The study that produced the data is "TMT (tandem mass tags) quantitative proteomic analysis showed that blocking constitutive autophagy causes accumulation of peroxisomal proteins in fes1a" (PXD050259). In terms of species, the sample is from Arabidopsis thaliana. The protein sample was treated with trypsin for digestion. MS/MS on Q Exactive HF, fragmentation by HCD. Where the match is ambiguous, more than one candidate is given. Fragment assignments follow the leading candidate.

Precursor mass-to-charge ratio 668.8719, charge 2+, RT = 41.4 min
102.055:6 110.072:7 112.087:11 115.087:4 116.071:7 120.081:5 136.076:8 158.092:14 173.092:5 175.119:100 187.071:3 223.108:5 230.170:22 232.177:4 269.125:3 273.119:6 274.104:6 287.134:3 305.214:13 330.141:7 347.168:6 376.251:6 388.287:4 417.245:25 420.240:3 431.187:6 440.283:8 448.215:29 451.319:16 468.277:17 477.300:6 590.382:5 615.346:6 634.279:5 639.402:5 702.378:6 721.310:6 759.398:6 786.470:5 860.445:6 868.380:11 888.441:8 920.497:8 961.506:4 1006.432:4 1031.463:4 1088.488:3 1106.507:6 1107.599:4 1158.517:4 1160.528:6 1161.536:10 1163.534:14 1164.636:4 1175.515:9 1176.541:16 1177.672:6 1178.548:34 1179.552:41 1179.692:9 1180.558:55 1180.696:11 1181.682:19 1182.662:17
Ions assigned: 175.119 y1 +R, 417.245 y3 +IE, 860.445 y7, 376.251 b1 +(+304.21)-A, 477.300 b2 +T, 590.382 b3 +L, 920.497 b6 +QSD, 158.092 y1-NH3, 287.134 y2-NH3, 102.055 immonium E, 112.087 immonium R-NH3, 305.214 whole tag
Proposed sequence: (+304.21)-ATLQSDIER 0.98
Calculated mass: 1335.7319 Da | Matched intensity: 28% | Backbone bonds with an ion: 5 of 8 | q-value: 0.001 | From protein: Translation initiation factor eIF2B subunit delta (At5g38640, A0A654G655) | Protein positions: 412-420
Likely also present: (+304.21)-YFSGETGDR, charge 2, m/z 668.33; its peaks: 347.168 y3, 448.215 y4, 615.346 b2, 634.279 y6, 702.378 b3, 721.310 y7, 759.398 b4, 868.380 y8, 888.441 b5, 1161.536 b8